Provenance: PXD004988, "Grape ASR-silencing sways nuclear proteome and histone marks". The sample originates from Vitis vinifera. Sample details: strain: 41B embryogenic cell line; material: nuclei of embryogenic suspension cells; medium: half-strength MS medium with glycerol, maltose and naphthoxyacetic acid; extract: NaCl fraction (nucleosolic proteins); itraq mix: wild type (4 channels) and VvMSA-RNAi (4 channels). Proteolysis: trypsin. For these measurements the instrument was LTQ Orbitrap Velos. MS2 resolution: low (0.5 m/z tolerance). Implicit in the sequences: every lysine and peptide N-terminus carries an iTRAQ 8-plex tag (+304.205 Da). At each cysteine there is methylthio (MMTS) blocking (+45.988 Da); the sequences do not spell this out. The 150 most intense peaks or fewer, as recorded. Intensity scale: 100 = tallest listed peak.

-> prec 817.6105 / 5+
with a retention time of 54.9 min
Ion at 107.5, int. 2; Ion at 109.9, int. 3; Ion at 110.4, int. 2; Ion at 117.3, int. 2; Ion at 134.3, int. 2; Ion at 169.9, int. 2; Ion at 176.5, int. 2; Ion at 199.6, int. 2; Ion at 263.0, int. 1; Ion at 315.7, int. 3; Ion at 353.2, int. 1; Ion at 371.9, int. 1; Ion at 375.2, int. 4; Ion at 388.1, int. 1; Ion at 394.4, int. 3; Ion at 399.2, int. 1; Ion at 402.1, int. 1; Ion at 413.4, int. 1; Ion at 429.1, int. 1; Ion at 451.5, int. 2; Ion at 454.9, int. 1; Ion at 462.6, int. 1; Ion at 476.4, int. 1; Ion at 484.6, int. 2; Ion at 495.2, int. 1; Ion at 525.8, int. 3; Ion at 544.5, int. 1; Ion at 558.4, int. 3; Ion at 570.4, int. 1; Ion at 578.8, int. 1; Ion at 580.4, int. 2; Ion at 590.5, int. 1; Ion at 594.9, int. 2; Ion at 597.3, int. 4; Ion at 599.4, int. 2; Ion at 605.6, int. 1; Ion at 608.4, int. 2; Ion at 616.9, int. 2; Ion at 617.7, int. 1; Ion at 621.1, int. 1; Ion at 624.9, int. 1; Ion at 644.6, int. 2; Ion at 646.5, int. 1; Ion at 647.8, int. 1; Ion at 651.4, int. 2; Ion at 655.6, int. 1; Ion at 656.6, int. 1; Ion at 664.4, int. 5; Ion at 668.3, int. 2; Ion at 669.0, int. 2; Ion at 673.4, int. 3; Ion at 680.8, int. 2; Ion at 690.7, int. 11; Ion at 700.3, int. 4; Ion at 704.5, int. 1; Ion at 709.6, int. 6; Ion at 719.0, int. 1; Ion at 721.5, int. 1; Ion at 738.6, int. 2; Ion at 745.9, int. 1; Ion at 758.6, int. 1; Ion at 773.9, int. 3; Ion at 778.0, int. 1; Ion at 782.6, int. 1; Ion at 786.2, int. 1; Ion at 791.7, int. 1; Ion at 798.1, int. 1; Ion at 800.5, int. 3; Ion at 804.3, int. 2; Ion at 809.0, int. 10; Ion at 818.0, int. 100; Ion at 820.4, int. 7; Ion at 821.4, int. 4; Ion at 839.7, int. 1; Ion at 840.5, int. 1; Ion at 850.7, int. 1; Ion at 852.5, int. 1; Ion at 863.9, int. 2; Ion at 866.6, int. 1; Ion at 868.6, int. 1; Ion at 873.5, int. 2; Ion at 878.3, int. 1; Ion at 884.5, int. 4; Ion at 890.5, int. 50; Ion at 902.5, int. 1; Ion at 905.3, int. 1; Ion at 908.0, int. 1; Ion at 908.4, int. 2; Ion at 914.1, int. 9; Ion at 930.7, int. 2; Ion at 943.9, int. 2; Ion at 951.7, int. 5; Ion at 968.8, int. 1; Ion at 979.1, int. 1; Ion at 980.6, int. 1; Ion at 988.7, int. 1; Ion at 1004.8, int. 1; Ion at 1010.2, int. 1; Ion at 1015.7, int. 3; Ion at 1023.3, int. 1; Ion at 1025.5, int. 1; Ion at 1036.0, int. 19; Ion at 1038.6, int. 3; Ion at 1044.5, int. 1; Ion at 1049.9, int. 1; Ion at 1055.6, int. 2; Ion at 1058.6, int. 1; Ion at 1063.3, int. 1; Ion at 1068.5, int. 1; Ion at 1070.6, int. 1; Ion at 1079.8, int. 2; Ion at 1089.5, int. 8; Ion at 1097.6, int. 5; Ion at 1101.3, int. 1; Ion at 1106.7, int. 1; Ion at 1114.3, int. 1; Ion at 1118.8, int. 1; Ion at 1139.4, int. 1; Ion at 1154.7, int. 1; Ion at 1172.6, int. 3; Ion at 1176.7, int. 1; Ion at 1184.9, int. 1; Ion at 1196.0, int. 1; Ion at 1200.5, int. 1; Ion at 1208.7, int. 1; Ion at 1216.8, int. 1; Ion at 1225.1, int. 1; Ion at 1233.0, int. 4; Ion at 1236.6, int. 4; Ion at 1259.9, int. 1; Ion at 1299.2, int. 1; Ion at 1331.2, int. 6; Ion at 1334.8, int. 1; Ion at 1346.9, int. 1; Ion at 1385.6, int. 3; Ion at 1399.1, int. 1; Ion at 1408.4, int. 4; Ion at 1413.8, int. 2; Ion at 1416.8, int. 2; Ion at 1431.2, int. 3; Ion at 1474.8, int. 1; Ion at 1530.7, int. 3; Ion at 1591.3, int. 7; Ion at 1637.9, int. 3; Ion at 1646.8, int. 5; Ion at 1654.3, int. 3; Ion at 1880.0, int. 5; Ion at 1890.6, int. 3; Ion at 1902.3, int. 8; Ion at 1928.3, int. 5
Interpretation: GNWGTPADEIAPENEEPINETEKN[Deamidated]TSAEK
Assignment confidence: 85%
Chemical formula: C154[13C]21H275N44[15N]3O64
Cleavages seen: 10 of 28
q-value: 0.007
Observed mass: 4083.016 Da
Identified fragments: 451.5 y1, 580.4 y2, 651.4 y3, 758.6 y8++, 809.0 y9++ or y16-H2O+++, 820.4 b5, 873.5 y10++, 890.5 y18+++, 914.1 y19+++, 951.7 y20+++, 1036.0 y13++, 1334.8 y18++, 1416.8 b11